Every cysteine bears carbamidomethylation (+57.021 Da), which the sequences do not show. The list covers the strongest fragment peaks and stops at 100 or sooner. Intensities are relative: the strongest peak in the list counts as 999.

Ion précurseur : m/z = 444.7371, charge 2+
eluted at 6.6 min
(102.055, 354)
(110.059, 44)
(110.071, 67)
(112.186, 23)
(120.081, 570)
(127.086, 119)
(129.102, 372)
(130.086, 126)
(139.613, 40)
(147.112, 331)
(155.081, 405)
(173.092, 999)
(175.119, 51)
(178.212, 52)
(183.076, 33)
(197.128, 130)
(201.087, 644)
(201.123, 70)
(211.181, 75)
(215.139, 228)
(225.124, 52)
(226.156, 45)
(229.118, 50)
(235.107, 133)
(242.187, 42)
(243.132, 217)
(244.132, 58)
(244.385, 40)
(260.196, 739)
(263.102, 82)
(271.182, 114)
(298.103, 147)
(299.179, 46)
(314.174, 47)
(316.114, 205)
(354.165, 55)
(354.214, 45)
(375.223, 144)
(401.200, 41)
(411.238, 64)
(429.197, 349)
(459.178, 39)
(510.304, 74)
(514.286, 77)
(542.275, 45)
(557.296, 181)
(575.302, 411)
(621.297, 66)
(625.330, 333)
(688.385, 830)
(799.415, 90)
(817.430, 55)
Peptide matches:
* AELEADLK | 99%
Mods: none; Chemical formula: C38H65N9O15; Calculated monoisotopic mass: 887.4600 Da; Mass error: -0.4 ppm; Share of listed intensity explained: 70%; Neutral mass: 887.460 Da; Stretches of unproven order: E4-A5
Marked peaks: 102.06 [immonium E], 129.10 [y1-18], 130.09 [y1-17], 147.11 [y1], 173.09 [a2], 183.08 [b2-18], 201.09 [b2], 201.12 [internal-DL-28], 215.14 [internal-EL-28], 225.12 [internal-EL-18], 229.12 [internal-DL], 242.19 [y2-18], 243.13 [internal-EL], 260.20 [y2], 298.10 [internal-EAD-18], 314.17 [b3], 316.11 [internal-EAD], 375.22 [y3], 429.20 [internal-LEAD], 557.30 [y5-18], 575.30 [y5], 688.39 [y6], 799.42 [y7-18], 817.43 [y7]

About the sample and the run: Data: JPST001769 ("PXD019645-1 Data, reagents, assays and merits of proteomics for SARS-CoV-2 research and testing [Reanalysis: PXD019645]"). Proteolysis was carried out with trypsin. Instrument | Orbitrap Fusion Lumos.